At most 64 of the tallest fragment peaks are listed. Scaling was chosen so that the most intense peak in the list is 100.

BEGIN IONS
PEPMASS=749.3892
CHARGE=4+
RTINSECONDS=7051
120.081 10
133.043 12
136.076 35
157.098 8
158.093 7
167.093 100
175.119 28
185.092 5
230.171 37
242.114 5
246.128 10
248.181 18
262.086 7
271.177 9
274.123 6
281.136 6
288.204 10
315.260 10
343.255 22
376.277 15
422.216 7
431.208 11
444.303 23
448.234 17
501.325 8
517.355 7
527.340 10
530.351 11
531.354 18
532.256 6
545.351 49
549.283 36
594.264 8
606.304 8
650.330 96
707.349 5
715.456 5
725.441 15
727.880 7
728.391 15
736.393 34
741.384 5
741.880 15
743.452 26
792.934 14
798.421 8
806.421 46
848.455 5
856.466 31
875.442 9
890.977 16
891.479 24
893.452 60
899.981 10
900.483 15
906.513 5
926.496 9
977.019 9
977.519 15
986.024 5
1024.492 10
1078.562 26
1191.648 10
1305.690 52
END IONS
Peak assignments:
175.119 → y1 +R
288.204 → y2 +L
448.234 → y3 +C(+57.02)
549.283 → y4 +T
650.330 → y5 +T
806.421 → y7 +GV
893.452 → y8 +S
1024.492 → y9 +M
343.255 → b1 +(+229.16)-L
444.303 → b2 +T
545.351 → b3 +T
743.452 → b5 +PT
906.513 → b6 +Y
1078.562 → b8 +GD
1191.648 → b9 +L
1305.690 → b10 +N
856.466 → b13++ +H(+57.02)LV
899.981 → b14++ +S
986.024 → b16++ +AT
158.093 → y1-NH3
271.177 → y2-NH3
431.208 → y3-NH3
532.256 → y4-NH3
875.442 → y8-H2O
527.340 → b3-H2O
725.441 → b5-H2O
741.384 → b11-H2O++
741.880 → b11-NH3++
798.421 → b12-NH3++
890.977 → b14-H2O++
926.496 → b15-H2O++
977.019 → b16-H2O++
977.519 → b16-NH3++
315.260 → a1
517.355 → a3
715.456 → a5
157.098 → internal GV
246.128 → internal C(+57.02)L-CO
262.086 → internal TC(+57.02)
274.123 → internal C(+57.02)L
422.216 → internal LNH(+57.02)
133.043 → imm(C(cam))
136.076 → imm(Y)
230.171 → intact tag
891.479 → b14-H2O++ isotope
900.483 → b14++ isotope
Hits:
1) (+229.16)-LTTPTYGDLNH(+57.02)LVSATMSGVTTC(+57.02)LR	moderate, 70%
Measured neutral mass: 2993.528 Da

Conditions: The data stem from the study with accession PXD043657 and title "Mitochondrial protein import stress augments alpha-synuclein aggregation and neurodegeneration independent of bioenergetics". Material from Mus musculus was analysed. Experimental condition: material: spinal cord, Triton X-100 insoluble fraction; extract: 0.5% Triton X-100 insoluble fraction. The protein sample was treated with trypsin for digestion. Acquisition was done on Orbitrap Fusion Lumos.